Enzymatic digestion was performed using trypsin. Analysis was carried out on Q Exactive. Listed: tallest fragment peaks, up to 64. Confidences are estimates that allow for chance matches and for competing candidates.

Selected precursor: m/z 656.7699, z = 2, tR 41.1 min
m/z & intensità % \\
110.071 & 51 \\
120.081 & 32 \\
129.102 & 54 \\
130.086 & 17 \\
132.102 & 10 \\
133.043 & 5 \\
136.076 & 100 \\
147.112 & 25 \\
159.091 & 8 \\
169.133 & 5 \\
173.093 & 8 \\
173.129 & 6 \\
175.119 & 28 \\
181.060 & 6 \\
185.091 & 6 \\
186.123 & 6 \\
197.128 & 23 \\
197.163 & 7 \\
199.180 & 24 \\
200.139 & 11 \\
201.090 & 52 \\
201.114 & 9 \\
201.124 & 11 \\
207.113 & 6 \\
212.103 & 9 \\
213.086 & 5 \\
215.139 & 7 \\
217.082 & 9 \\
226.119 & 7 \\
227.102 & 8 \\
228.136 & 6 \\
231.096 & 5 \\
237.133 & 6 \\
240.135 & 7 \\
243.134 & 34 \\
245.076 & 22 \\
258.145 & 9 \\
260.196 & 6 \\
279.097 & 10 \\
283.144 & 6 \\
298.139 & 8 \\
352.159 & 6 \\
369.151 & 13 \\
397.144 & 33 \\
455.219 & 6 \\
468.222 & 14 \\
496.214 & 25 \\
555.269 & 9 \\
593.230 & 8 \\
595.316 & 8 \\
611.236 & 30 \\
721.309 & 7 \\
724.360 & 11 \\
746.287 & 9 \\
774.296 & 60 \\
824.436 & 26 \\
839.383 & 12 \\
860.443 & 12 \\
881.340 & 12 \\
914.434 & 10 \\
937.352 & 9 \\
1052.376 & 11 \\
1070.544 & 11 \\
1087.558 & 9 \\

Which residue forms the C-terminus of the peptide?
L/I = leucine or isoleucine.

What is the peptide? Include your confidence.
1. SGDHVDYYDEL, almost certain, 99%

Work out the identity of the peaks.
imm H 110.07
y1 132.10
imm Y 136.08
y2-H2O 243.13
int DHV 352.16
a4 369.15
b4 397.14
b5 496.21
b6-H2O 593.23
b6 611.24
b7 774.30
b8 937.35
b9 1052.38

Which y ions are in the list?
y1.

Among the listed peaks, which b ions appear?
b4, b5, b6, b7, b8 and b9.

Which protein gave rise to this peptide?
Sepiapterin reductase (LOC551857, A0A7M7M5A8), residues 253 to 263.

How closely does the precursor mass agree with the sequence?
Calculation gives m/z 656.7700, hence an error of -0.2 ppm.